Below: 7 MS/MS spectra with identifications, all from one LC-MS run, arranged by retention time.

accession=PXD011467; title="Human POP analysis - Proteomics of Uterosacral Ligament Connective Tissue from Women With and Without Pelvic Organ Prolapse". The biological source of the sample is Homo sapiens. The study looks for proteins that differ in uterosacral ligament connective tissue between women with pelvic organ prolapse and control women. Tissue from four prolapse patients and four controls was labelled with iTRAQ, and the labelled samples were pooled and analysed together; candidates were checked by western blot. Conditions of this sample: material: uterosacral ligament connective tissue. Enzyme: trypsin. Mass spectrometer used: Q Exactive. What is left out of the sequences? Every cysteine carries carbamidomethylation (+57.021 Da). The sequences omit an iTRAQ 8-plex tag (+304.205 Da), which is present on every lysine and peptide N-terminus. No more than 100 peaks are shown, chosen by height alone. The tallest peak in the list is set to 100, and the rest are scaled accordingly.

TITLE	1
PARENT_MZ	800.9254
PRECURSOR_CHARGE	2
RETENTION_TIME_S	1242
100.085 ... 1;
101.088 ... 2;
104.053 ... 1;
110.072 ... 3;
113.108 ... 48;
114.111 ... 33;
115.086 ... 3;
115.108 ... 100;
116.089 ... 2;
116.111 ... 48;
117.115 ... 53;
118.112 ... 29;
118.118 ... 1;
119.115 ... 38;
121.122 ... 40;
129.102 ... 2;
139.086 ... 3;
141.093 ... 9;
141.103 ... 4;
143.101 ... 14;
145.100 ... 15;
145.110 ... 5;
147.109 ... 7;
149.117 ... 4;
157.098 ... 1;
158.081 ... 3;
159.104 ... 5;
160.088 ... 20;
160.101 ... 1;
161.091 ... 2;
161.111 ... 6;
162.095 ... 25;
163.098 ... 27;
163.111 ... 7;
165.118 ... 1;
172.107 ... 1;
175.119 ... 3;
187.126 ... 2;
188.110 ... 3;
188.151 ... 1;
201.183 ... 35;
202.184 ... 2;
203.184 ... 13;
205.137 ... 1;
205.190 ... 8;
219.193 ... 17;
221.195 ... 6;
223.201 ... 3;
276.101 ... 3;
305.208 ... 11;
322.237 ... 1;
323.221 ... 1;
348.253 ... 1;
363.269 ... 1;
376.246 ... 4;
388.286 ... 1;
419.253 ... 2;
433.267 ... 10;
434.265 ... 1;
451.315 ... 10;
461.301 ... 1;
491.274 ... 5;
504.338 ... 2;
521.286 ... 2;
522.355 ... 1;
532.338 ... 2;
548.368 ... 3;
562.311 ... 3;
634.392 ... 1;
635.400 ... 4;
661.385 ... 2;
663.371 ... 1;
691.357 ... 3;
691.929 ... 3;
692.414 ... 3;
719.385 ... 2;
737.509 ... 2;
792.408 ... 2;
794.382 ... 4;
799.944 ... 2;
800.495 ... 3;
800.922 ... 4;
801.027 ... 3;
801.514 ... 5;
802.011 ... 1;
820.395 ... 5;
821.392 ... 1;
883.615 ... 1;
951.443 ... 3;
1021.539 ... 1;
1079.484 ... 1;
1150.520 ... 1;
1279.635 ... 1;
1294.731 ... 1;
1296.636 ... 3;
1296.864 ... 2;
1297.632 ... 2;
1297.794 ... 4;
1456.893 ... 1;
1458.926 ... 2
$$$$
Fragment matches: 104.05 [imm. M] | 113.11 [reporter] | 114.11 [reporter] | 115.11 [reporter] | 116.11 [reporter] | 117.12 [reporter] | 118.11 [reporter] | 118.12 [reporter] | 119.12 [reporter] | 121.12 [reporter] | 305.21 [tag ion] | 433.27 [b1] | 451.32 [y1] | 522.36 [y2] | 562.31 [b2] | 663.37 [a3] | 691.36 [b3] | 792.41 [precursor-NH3++] | 800.92 [precursor++] | 820.40 [b4] | 821.39 [b4 isotope] | 951.44 [b5] | 1021.54 [y6-H2O] | 1079.48 [b6] | 1150.52 [b7]
Peptide call: QEEEMQAK
Reliability: probable, 90%

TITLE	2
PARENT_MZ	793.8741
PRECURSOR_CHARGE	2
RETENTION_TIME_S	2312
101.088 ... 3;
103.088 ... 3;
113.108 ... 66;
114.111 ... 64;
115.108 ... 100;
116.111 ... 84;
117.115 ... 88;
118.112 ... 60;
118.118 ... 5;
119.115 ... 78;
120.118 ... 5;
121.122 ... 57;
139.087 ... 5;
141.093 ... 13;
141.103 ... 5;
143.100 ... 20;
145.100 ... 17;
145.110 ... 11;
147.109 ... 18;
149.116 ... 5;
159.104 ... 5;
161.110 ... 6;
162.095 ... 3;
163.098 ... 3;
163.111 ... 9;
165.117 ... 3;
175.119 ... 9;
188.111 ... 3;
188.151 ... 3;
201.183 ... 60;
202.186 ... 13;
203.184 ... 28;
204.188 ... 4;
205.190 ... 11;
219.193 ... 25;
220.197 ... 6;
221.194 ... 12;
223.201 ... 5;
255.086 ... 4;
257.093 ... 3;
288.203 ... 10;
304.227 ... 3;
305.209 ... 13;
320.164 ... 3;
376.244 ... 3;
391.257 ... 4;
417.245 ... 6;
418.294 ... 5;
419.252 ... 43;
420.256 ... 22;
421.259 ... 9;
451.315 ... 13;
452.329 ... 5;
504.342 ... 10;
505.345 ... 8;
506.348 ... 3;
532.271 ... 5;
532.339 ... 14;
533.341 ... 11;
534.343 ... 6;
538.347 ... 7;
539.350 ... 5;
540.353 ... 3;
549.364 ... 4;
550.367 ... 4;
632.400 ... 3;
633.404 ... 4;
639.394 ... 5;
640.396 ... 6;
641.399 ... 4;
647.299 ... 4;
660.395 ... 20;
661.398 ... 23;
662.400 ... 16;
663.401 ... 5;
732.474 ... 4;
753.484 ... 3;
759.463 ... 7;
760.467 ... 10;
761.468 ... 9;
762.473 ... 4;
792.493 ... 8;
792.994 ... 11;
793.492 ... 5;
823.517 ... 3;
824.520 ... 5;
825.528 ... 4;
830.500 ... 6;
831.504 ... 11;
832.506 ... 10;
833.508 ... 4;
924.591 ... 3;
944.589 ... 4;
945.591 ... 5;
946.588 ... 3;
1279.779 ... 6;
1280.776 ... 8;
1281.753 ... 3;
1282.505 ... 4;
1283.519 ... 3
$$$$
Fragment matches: 113.11 [reporter] | 114.11 [reporter] | 115.11 [reporter] | 116.11 [reporter] | 117.12 [reporter] | 118.11 [reporter] | 118.12 [reporter] | 119.12 [reporter] | 120.12 [reporter] | 121.12 [reporter] | 175.12 [y1] | 288.20 [y2] | 417.25 [y3] | 532.27 [y4] | 647.30 [y5]
Peptide call: FCNVDDDELR
Reliability: probable, 90%

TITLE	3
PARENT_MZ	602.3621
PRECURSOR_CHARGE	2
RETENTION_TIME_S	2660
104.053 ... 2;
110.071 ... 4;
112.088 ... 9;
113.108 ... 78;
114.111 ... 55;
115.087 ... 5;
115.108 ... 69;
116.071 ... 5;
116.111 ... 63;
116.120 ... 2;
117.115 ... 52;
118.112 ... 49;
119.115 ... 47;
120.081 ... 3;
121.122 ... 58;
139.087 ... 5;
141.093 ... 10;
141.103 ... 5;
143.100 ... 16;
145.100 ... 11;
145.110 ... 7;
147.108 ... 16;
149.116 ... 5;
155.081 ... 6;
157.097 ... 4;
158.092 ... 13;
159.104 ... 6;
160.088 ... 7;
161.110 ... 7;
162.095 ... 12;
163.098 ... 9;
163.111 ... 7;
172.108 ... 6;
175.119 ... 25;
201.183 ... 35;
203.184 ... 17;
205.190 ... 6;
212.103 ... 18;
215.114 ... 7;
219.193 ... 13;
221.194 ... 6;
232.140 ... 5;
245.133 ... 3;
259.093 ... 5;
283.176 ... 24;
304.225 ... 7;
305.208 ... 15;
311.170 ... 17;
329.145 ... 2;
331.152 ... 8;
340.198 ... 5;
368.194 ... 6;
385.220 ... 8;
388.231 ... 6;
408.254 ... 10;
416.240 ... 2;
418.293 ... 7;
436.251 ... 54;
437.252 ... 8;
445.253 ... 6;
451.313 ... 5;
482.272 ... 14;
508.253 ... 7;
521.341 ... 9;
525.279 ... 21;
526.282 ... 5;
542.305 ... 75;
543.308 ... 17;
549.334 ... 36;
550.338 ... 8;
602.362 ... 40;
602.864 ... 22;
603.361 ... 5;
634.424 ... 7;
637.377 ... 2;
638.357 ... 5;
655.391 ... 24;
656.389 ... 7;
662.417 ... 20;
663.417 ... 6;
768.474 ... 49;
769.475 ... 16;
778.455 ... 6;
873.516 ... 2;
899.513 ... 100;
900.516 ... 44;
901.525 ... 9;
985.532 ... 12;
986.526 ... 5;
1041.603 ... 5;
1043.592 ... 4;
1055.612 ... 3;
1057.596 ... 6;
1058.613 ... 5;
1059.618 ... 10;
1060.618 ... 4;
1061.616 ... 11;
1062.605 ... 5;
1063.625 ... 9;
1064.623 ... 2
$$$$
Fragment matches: 104.05 [imm. M] | 112.09 [imm. R-NH3] | 113.11 [reporter] | 114.11 [reporter] | 115.11 [reporter] | 116.11 [reporter] | 116.12 [reporter] | 117.12 [reporter] | 118.11 [reporter] | 119.12 [reporter] | 121.12 [reporter] | 158.09 [y1-NH3] | 175.12 [y1] | 212.10 [internal PGG] | 215.11 [y2-NH3] | 232.14 [y2] | 311.17 [internal PGGV] | 368.19 [internal PGGVG] | 388.23 [y4] | 408.25 [a1] | 436.25 [b1] | 437.25 [b1 isotope] | 445.25 [y5] | 521.34 [a2] | 525.28 [y6-NH3] | 526.28 [y6-NH3 isotope] | 542.31 [y6] | 543.31 [y6 isotope] | 549.33 [b2] | 550.34 [b2 isotope] | 602.36 [precursor++] | 602.86 [precursor++ isotope] | 603.36 [precursor++ 2nd isotope] | 634.42 [a3] | 638.36 [y7-NH3] | 655.39 [y7] | 656.39 [y7 isotope] | 662.42 [b3] | 663.42 [b3 isotope] | 768.47 [y8] | 769.48 [y8 isotope] | 873.52 [b6]
Peptide call: MLLPGGVGR
Reliability: secure, 99%

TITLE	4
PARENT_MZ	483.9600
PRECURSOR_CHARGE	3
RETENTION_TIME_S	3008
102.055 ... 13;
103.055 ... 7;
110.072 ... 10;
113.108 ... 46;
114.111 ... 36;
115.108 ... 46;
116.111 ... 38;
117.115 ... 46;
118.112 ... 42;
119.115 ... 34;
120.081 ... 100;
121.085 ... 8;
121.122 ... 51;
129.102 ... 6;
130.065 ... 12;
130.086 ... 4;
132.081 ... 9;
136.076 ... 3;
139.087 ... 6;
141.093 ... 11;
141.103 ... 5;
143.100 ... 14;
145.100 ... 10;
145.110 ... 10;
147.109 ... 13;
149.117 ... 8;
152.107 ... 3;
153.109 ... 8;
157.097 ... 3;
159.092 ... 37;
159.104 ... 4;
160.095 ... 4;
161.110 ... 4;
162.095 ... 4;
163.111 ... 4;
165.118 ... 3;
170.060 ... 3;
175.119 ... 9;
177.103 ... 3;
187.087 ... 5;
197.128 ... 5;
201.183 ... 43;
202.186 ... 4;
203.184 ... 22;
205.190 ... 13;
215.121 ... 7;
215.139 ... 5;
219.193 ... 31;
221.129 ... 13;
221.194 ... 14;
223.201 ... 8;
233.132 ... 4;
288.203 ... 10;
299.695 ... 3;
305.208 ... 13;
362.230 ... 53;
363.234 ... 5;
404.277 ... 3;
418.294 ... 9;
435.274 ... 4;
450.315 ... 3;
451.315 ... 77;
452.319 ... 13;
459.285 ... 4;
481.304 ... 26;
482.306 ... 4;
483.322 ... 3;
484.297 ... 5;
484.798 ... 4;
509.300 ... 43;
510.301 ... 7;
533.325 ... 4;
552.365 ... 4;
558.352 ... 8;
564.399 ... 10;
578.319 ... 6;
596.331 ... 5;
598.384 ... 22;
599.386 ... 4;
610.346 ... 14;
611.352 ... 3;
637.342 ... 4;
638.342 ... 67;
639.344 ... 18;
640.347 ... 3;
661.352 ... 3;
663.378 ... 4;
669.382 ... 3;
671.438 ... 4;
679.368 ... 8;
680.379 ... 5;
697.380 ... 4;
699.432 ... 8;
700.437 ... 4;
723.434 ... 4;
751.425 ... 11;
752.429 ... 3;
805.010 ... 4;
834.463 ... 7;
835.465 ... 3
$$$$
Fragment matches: 102.06 [imm. E] | 113.11 [reporter] | 114.11 [reporter] | 115.11 [reporter] | 116.11 [reporter] | 117.12 [reporter] | 118.11 [reporter] | 119.12 [reporter] | 121.12 [reporter] | 299.70 [y2++] | 305.21 [tag ion] | 362.23 [b1] | 363.23 [b1 isotope] | 451.32 [y1] | 452.32 [y1 isotope] | 481.30 [a2] | 482.31 [a2 isotope] | 509.30 [b2] | 510.30 [b2 isotope] | 598.38 [y2] | 599.39 [y2 isotope] | 610.35 [a3] | 611.35 [a3 isotope] | 638.34 [b3] | 639.34 [b3 isotope] | 640.35 [b3 2nd isotope] | 699.43 [y3] | 700.44 [y3 isotope] | 723.43 [a4] | 751.43 [b4] | 752.43 [b4 isotope] | 834.46 [b5-H2O] | 835.47 [b5-H2O isotope]
Peptide call: GFELTFK
Reliability: probable, 90%

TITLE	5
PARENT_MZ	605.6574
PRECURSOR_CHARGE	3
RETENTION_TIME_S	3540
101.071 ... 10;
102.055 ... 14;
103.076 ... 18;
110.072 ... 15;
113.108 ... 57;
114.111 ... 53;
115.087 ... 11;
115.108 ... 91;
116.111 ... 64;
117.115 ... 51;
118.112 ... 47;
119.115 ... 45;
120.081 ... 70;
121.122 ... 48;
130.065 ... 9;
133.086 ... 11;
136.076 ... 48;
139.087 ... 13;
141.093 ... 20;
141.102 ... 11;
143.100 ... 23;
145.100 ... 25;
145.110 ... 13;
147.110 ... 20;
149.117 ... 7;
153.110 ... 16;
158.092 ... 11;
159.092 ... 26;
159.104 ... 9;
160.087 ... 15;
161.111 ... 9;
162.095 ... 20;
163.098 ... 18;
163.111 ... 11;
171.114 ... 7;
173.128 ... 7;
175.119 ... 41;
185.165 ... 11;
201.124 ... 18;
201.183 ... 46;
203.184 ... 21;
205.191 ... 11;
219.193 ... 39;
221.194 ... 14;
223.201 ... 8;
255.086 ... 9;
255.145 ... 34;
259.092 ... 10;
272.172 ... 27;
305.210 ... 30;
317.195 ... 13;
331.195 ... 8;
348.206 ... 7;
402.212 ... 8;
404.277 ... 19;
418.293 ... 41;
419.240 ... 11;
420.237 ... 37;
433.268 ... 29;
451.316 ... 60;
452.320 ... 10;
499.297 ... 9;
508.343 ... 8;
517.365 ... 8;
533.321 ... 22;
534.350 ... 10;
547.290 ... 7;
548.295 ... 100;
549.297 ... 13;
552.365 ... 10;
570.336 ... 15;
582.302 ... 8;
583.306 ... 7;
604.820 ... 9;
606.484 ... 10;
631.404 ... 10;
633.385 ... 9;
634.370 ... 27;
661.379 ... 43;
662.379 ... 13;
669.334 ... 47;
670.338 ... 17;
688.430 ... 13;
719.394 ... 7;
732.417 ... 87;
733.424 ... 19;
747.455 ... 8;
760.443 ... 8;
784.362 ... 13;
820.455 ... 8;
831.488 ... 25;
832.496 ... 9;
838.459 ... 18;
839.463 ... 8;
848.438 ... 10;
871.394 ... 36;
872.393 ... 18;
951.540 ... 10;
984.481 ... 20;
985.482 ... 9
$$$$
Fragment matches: 101.07 [imm. Q] | 113.11 [reporter] | 114.11 [reporter] | 115.11 [reporter] | 116.11 [reporter] | 117.12 [reporter] | 118.11 [reporter] | 119.12 [reporter] | 121.12 [reporter] | 136.08 [imm. Y] | 158.09 [y1-NH3] | 175.12 [y1] | 255.15 [y2-NH3] | 272.17 [y2] | 305.21 [tag ion] | 402.21 [y3-NH3] | 419.24 [y3] | 433.27 [b1] | 548.30 [b2] | 549.30 [b2 isotope] | 582.30 [y4] | 633.39 [a3] | 661.38 [b3] | 662.38 [b3 isotope] | 669.33 [y5] | 670.34 [y5 isotope] | 732.42 [b4] | 733.42 [b4 isotope] | 784.36 [y6] | 831.49 [b5] | 832.50 [b5 isotope] | 871.39 [y7] | 872.39 [y7 isotope] | 984.48 [y8] | 985.48 [y8 isotope]
Peptide call: QDIAVISDSYFPR
Reliability: secure, 99%

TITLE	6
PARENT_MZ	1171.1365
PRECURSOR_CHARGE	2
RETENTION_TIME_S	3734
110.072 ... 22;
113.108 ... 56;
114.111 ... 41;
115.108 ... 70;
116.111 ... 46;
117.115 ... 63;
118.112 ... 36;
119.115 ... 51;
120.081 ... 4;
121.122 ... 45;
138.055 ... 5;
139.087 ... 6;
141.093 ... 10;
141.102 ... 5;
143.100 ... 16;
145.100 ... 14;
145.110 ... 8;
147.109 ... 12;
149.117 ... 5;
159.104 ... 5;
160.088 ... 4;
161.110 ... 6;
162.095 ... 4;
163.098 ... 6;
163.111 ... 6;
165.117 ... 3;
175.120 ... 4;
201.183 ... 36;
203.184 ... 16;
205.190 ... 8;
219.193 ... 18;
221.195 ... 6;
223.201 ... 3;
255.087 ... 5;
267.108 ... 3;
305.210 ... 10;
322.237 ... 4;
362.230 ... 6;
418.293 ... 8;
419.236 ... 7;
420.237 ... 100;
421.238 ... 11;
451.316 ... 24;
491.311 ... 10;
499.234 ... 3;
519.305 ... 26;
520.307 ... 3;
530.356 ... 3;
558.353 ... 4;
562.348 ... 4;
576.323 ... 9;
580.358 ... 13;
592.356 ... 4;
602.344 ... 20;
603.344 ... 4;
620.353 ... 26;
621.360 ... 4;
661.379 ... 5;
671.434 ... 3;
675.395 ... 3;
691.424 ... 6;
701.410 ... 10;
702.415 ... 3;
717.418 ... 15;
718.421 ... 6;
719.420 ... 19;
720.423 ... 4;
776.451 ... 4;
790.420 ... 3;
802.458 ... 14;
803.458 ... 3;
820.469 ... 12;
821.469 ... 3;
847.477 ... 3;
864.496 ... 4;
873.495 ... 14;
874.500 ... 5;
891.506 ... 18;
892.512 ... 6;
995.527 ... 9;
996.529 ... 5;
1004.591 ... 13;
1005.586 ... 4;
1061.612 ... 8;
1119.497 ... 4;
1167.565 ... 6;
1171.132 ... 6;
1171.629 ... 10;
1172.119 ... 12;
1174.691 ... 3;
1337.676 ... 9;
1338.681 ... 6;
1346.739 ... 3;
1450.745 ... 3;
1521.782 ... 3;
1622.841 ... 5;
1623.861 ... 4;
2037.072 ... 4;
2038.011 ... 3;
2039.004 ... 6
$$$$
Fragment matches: 110.07 [imm. H] | 113.11 [reporter] | 114.11 [reporter] | 115.11 [reporter] | 116.11 [reporter] | 117.12 [reporter] | 118.11 [reporter] | 119.12 [reporter] | 121.12 [reporter] | 267.11 [internal HE] | 305.21 [tag ion] | 420.24 [b1] | 421.24 [b1 isotope] | 451.32 [y1] | 491.31 [a2] | 519.31 [b2] | 520.31 [b2 isotope] | 562.35 [y2-H2O] | 580.36 [y2] | 592.36 [a3] | 602.34 [b3-H2O] | 603.34 [b3-H2O isotope] | 620.35 [b3] | 621.36 [b3 isotope] | 691.42 [a4] | 701.41 [b4-H2O] | 702.42 [b4-H2O isotope] | 717.42 [y3] | 718.42 [y3 isotope] | 719.42 [b4] | 720.42 [b4 isotope] | 802.46 [b5-H2O] | 803.46 [b5-H2O isotope] | 820.47 [b5] | 821.47 [b5 isotope] | 873.50 [b6-H2O] | 874.50 [b6-H2O isotope] | 891.51 [b6] | 892.51 [b6 isotope] | 995.53 [y5] | 996.53 [y5 isotope] | 1004.59 [b7] | 1005.59 [b7 isotope] | 1061.61 [b8] | 1167.57 [y7] | 1171.13 [precursor++] | 1171.63 [precursor++ isotope] | 1174.69 [b9] | 1337.68 [y9] | 1338.68 [y9 isotope] | 1346.74 [b11] | 1450.75 [y10] | 1521.78 [y11] | 1622.84 [y12]
Peptide call: DVTVTAIGIGDMFHEK
Reliability: secure, 99%

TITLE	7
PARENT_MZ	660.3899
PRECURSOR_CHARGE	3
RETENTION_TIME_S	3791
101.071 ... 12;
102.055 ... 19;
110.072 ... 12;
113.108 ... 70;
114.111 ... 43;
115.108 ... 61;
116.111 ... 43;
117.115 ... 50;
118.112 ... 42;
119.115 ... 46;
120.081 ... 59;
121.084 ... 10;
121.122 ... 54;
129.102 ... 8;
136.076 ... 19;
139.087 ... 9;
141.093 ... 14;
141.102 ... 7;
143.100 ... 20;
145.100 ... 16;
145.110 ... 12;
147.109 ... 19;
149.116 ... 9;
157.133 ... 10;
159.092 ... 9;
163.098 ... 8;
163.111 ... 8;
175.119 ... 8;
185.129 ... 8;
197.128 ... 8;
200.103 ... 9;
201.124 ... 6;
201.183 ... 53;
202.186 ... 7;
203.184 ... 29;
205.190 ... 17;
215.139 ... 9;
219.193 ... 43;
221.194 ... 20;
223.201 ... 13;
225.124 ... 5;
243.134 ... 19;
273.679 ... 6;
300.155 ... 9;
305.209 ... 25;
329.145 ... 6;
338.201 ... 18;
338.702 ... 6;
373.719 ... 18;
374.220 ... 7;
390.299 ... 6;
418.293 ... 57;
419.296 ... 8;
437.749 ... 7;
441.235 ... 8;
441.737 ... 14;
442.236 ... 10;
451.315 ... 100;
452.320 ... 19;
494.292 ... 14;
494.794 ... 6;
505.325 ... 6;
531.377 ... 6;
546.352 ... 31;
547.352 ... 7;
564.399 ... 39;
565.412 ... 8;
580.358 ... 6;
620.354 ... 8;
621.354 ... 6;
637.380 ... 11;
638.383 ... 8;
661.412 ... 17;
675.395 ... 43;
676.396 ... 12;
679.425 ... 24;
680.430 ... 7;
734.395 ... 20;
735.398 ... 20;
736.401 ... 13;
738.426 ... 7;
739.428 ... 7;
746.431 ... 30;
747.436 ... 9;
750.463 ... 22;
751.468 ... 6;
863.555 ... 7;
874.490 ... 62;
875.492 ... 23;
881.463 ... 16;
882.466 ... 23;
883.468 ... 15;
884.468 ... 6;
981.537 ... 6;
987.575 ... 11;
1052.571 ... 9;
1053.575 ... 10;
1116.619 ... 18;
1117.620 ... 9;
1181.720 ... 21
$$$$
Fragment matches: 101.07 [imm. Q] | 102.06 [imm. E] | 113.11 [reporter] | 114.11 [reporter] | 115.11 [reporter] | 116.11 [reporter] | 117.12 [reporter] | 118.11 [reporter] | 119.12 [reporter] | 121.12 [reporter] | 300.16 [internal LAD] | 305.21 [tag ion] | 329.15 [internal QEA] | 390.30 [a1] | 418.29 [b1] | 419.30 [b1 isotope] | 451.32 [y1] | 452.32 [y1 isotope] | 546.35 [b2] | 547.35 [b2 isotope] | 564.40 [y2] | 661.41 [y3-H2O] | 675.40 [b3] | 676.40 [b3 isotope] | 679.43 [y3] | 680.43 [y3 isotope] | 746.43 [b4] | 747.44 [b4 isotope] | 750.46 [y4] | 751.47 [y4 isotope] | 863.56 [y5] | 874.49 [b5] | 875.49 [b5 isotope] | 987.58 [b6] | 1116.62 [b7] | 1117.62 [b7 isotope]
Peptide call: LQEAQLELADIK
Reliability: secure, 99%